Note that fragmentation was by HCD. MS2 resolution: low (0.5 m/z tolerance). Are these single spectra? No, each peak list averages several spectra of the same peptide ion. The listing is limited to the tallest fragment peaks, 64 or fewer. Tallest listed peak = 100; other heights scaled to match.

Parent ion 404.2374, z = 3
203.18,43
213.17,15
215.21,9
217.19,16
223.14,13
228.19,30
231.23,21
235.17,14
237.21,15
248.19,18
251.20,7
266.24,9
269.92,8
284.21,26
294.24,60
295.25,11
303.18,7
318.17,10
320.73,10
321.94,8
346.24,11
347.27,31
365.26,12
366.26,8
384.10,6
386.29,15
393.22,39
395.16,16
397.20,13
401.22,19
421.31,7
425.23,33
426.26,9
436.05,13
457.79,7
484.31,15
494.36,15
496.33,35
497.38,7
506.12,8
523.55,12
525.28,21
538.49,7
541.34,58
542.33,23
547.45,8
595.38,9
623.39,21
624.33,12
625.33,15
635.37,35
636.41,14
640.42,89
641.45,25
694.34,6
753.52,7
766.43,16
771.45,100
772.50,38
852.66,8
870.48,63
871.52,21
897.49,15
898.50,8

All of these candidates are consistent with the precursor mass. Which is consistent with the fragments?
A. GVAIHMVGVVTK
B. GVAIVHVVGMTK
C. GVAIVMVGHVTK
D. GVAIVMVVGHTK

Which one? C, GVAIVMVGHVTK. Matched ions (b and y): 5 for A, 7 for B, 11 for C and 9 for D.

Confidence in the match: very high, 99%
Ions assigned: 228.19 b(3)+; 248.19 y(2)+; 320.73 y(6)++; 347.27 y(3)+; 386.29 y(7)++; 436.05 y(8)++; 484.31 y(4)+; 541.34 y(5)+; 542.33 y(5)+ 13C; 623.39 y(6)-NH3+; 640.42 y(6)+; 641.45 y(6)+ 13C; 753.52 y(7)-H2O+; 771.45 y(7)+; 772.50 y(7)+ 13C; 870.48 y(8)+; 871.52 y(8)+ 13C